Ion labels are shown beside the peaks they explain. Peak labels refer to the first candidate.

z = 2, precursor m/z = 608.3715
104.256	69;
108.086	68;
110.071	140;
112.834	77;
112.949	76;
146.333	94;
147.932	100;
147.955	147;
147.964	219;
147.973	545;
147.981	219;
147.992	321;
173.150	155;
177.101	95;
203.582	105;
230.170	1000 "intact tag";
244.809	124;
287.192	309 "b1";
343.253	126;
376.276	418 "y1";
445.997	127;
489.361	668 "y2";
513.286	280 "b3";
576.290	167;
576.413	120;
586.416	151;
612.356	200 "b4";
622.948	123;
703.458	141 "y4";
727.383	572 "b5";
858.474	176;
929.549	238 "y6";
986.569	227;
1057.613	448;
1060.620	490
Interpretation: [+229.1629]-GPEVDLK[+229.1629] 50% / [+229.1629]-GPEVDIK[+229.1629] 50%

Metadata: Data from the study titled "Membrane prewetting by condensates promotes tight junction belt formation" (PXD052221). The sample was obtained from Canis lupus familiaris. The sample: strain: MDCK-II. Enzymatic digestion was performed using trypsin. Tandem mass spectra were obtained on Orbitrap Fusion Lumos.